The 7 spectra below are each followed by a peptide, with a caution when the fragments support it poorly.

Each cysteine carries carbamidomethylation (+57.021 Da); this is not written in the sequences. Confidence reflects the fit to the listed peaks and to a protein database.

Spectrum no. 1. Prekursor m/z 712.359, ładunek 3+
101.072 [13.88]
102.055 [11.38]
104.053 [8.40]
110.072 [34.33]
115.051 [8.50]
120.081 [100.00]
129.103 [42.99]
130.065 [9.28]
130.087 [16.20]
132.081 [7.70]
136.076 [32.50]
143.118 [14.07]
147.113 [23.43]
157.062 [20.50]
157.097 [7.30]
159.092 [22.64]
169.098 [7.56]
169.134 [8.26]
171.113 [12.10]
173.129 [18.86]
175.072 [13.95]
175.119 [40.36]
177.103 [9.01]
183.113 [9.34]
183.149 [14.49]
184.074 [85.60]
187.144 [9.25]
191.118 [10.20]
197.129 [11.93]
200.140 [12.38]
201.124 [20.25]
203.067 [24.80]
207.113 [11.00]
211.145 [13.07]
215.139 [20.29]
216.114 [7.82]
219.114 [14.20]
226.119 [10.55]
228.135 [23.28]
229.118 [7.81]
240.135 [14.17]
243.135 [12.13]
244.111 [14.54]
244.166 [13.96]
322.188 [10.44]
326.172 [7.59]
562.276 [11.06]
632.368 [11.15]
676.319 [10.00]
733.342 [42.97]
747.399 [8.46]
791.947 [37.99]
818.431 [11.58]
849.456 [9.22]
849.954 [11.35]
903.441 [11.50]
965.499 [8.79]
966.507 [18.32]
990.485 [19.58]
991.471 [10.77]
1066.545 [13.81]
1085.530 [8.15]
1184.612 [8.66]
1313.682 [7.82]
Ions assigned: 175.119 y1+ +R | 562.276 y4+ +CVQ | 676.319 y5+ +N | 733.342 y6+ +G | 903.441 y8+ +GL | 990.485 y9+ +S | 1313.682 y12+ +PLI | 791.947 y14++ +IR | 849.456 y15++ +D | 966.507 y17++ +SF | 203.067 b2+ +SD | 175.072 a2+ | 228.135 int(GLG) | 101.072 Imm-Q | 120.081 Imm-F | 849.954 y15++ 13C
Proposed peptide: SDSFDIRPLISGLGNCVQR isolated at M+1
P(correct): 99%

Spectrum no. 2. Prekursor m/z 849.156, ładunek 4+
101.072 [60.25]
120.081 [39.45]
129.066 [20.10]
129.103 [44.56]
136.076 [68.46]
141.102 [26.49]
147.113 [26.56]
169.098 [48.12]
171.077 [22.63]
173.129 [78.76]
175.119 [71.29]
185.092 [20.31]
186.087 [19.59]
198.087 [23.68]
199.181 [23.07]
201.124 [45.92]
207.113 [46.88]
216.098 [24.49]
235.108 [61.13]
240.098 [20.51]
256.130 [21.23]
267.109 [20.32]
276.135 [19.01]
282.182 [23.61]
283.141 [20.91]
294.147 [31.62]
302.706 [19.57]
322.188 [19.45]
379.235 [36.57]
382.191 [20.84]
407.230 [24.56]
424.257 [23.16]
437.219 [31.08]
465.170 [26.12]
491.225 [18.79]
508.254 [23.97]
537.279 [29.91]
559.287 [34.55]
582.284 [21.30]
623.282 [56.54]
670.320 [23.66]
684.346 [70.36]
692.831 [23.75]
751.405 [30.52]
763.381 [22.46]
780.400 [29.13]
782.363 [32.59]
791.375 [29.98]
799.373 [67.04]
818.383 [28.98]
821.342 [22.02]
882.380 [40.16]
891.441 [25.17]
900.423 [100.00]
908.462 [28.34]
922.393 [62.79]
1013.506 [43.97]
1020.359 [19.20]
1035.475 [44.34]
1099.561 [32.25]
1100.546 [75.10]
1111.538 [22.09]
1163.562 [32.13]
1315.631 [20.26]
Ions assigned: 175.119 y1+ +R | 322.188 y2+ +F | 537.279 y4+ +NT | 684.346 y5+ +F | 799.373 y6+ +D | 900.423 y7+ +T | 1013.506 y8+ +L | 1100.546 y9+ +S | 1315.631 y11+ +NT | 216.098 b2+ +QS | 692.831 y12-H2O++ | 198.087 b2-H2O+ | 101.072 a1+ | 282.182 int(AIP) | 120.081 Imm-F
Proposed peptide: QSSDSGRPM(ox)AIPMRSRQSSNTSLTDFNTFR isolated at M+3
P(correct): 55%
Other contenders: QSSDSGRPMAIPM(ox)RSRQSSNTSLTDFNTFR isolated at M+3 - 35%
The site of the modification is ambiguous.

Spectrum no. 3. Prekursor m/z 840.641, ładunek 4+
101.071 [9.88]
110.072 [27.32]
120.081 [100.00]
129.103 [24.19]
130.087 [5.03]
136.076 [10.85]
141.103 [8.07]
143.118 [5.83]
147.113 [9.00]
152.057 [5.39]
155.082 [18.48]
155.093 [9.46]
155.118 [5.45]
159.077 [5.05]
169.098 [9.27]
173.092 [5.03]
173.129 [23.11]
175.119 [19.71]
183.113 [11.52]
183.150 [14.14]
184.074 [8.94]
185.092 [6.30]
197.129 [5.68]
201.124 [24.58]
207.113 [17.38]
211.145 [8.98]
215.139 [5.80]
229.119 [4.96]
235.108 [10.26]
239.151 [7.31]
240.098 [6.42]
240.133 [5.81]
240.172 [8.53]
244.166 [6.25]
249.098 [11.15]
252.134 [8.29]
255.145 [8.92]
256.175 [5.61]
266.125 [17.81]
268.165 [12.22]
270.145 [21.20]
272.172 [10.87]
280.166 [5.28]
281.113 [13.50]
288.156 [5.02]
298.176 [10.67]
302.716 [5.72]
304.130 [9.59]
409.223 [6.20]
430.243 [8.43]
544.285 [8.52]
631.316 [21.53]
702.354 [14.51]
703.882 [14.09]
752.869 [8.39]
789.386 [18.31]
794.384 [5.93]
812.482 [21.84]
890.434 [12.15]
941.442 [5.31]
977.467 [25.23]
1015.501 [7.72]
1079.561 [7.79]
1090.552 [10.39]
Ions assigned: 175.119 y1+ +R | 272.172 y2+ +P | 430.243 y4+ +SA | 544.285 y5+ +N | 631.316 y6+ +S | 702.354 y7+ +A | 789.386 y8+ +S | 890.434 y9+ +T | 977.467 y10+ +S | 1090.552 y11+ +L | 201.124 b2+ +LS | 288.156 b3+ +S | 255.145 y2-NH3+ | 207.113 y4-NH3++ | 183.113 b2-H2O+ | 270.145 b3-H2O+ | 173.129 a2+ | 141.103 int(AP-CO) | 159.077 int(SA) | 169.098 int(AP) | 235.108 int(SF) | 110.072 Imm-H | 120.081 Imm-F
Proposed peptide: LSSFSSLSTS(ph)PFEHVNHSMLLSTSASNSAPR isolated at M+1
P(correct): 40%
Other contenders: LSSFSS(ph)LSTSPFEHVNHSMLLSTSASNSAPR isolated at M+1 - 15%; LSSFSSLS(ph)TSPFEHVNHSMLLSTSASNSAPR isolated at M+1 - 10%; LSSFSSLSTSPFEHVNHS(ph)MLLSTSASNSAPR isolated at M+1 - 10%
The site of the modification is ambiguous.

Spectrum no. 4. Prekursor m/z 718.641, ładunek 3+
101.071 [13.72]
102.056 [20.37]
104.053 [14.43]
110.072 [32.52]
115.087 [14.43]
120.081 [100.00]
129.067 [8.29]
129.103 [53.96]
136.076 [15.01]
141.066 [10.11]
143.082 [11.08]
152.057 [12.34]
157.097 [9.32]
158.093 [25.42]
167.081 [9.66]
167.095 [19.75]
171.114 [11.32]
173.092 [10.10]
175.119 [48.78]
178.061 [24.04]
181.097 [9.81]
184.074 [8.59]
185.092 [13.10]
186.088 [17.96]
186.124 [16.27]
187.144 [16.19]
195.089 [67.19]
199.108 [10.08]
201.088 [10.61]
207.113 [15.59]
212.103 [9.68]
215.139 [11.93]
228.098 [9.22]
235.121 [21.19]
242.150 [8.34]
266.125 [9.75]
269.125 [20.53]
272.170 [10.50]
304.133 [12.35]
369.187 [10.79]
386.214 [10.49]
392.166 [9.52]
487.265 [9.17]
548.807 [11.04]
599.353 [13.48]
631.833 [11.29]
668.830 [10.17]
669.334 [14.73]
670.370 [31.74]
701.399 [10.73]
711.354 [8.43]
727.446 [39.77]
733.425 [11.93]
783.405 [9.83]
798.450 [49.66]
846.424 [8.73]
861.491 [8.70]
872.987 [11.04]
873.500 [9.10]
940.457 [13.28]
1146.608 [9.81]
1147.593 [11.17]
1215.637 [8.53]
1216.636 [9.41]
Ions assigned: 175.119 y1+ +R | 711.354 y5+ | 940.457 y7+ +TQ | 631.833 y10++ +PPK | 195.089 b2+ +GH | 266.125 b3+ +A | 158.093 y1-NH3+ | 1147.593 y9-H2O+ | 783.405 y13-H3PO4++ | 392.166 b5-H3PO4+ | 167.095 a2+ | 101.071 Imm-Q | 102.056 Imm-E | 104.053 Imm-M | 110.072 Imm-H | 136.076 Imm-Y
Proposed peptide: GHAGS(ph)PHS(ph)PPKTQYELMR isolated at M+1
P(correct): 90%

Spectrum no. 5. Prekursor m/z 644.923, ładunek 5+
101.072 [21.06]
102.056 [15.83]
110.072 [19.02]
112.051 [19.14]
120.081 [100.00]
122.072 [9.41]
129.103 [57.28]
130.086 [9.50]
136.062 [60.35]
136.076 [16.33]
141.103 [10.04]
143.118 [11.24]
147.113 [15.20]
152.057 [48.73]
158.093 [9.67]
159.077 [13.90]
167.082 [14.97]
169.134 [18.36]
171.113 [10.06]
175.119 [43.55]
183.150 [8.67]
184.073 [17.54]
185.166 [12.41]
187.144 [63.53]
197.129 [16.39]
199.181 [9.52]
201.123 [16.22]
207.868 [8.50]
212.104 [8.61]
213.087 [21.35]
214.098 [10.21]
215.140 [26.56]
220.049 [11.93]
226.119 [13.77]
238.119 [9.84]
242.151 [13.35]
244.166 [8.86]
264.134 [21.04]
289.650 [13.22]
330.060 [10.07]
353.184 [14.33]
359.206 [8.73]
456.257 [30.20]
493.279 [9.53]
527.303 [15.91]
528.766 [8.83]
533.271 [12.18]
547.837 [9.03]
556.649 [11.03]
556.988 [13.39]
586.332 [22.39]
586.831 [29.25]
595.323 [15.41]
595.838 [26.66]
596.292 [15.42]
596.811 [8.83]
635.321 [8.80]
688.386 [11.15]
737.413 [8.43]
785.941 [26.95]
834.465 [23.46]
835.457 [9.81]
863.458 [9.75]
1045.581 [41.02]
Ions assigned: 175.119 y1+ +R | 359.206 y3+ +PS | 456.257 y4+ +P | 527.303 y5+ +A | 1045.581 y11+ | 737.413 y15++ | 785.941 y16++ +P | 834.465 y17++ +P | 556.649 y17+++ | 215.140 b2+ +TL | 158.093 y1-NH3+ | 197.129 b2-H2O+ | 187.144 a2+ | 244.166 a3+ | 212.104 int(GPG) | 353.184 int(APPS) | 120.081 Imm-F | 556.988 y17+++ 13C
Proposed peptide: TLGNGTFNPDLGTS(ph)PPPVSNKPGPGPIAPPSR isolated at M+1
P(correct): 55%
Other contenders: TLGNGT(ph)FNPDLGTSPPPVSNKPGPGPIAPPSR isolated at M+1 - 15%; TLGNGTFNPDLGT(ph)SPPPVSNKPGPGPIAPPSR isolated at M+1 - 15%
The site of the modification is ambiguous.

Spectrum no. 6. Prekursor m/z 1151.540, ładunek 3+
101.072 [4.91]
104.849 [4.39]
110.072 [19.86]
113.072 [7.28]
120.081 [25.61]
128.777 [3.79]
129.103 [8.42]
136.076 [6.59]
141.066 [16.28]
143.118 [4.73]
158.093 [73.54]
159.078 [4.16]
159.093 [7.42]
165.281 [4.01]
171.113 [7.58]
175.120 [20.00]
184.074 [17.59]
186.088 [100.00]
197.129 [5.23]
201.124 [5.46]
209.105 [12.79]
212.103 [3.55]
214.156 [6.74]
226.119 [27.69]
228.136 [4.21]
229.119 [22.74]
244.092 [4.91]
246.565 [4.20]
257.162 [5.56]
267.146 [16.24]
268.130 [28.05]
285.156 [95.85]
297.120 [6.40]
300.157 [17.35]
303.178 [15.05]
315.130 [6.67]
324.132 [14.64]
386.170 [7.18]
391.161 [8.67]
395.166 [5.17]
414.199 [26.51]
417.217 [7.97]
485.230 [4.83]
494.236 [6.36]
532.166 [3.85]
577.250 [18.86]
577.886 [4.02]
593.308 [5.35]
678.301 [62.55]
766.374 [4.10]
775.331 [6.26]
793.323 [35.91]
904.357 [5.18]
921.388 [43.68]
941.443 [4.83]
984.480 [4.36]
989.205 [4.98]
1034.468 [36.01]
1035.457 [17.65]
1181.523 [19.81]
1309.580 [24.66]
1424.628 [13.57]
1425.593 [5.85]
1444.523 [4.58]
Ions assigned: 175.120 y1+ +R | 303.178 y2+ +Q | 417.217 y3+ +N | 577.250 y4+ +C | 678.301 y5+ +T | 793.323 y6+ +D | 921.388 y7+ +Q | 1034.468 y8+ +L | 1181.523 y9+ +F | 1309.580 y10+ +Q | 1424.628 y11+ +D | 186.088 b2+ +NA | 285.156 b3+ +V | 414.199 b4+ +E | 485.230 b5+ +A | 904.357 y7-NH3+ | 267.146 b3-H2O+ | 268.130 b3-NH3+ | 158.093 a2+ | 257.162 a3+ | 143.118 int(AV-CO) | 171.113 int(AV) | 201.124 int(VE-CO) | 229.119 int(VE) | 244.092 int(DQ) | 300.157 int(AVE) | 391.161 int(DQF) | 101.072 Imm-Q | 110.072 Imm-H | 120.081 Imm-F | 136.076 Imm-Y
Proposed peptide: NAVEAGFDGVEIHGANGYLIDQFLQDTCNQR isolated at M+1
P(correct): 65%
Other contenders: NAVEAGFDGVEIHGAN(deam)GYLIDQFLQDTCNQR - 30%
A deamidated peptide is hard to tell from a heavier isotope of the unmodified one.

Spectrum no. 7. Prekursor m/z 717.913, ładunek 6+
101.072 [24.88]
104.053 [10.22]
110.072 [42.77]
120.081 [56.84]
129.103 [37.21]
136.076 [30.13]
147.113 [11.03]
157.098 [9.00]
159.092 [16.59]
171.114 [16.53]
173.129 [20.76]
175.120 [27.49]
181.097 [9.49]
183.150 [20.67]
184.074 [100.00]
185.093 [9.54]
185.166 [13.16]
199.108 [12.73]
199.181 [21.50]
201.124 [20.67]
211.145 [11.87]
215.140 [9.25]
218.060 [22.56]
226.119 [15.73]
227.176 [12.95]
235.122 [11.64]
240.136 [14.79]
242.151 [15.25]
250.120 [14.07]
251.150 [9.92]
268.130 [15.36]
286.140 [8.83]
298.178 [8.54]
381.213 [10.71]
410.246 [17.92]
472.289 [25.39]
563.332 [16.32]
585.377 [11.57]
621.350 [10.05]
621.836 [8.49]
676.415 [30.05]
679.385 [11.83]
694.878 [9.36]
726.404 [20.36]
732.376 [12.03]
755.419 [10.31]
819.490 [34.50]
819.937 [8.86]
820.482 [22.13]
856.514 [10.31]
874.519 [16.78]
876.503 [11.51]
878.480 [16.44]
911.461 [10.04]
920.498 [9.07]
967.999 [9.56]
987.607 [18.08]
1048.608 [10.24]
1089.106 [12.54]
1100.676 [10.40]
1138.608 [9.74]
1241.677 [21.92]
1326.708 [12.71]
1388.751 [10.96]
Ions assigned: 175.120 y1+ +R | 472.289 y4+ +PTV | 585.377 y5+ +L | 819.490 y7+ +PH | 410.246 y7++ | 1241.677 y11+ | 621.350 y11++ | 1388.751 y12+ +F | 694.878 y12++ | 876.503 y15++ +LHL | 1089.106 y19++ | 726.404 y19+++ | 755.419 y20+++ +S | 227.176 b2+ +IL | 563.332 b5+ +QAH | 676.415 b6+ +L | 874.519 b8+ +PT | 987.607 b9+ +I | 1100.676 b10+ +L | 856.514 b8-H2O+ | 199.181 a2+ | 157.098 int(SP-CO) | 171.114 int(PT-CO) | 173.129 int(SI-CO) | 181.097 int(PT-H2O) | 183.150 int(LP-CO) | 185.093 int(SP) | 199.108 int(PT) | 201.124 int(SI) | 211.145 int(LP) | 215.140 int(TI) | 226.119 int(PQ) | 235.122 int(HP) | 242.151 int(LQ) | 251.150 int(HL) | 268.130 int(PTS-H2O) | 286.140 int(PTS) | 298.178 int(SPL) | 101.072 Imm-Q | 110.072 Imm-H | 120.081 Imm-F
Proposed peptide: ILQAHLPTILQSPLPTSILSPQISLHLFPSTHPHLPTVR isolated at M+2
P(correct): 85%

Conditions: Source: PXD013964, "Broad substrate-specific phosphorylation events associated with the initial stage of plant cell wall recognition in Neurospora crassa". Sample organism: Neurospora crassa. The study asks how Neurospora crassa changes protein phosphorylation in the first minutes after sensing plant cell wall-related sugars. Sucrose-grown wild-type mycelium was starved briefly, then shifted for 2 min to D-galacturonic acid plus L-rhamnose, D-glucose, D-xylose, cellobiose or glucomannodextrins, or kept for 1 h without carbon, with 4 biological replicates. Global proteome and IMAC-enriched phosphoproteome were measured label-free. Digestion: trypsin. The mass spectrometer was Q Exactive.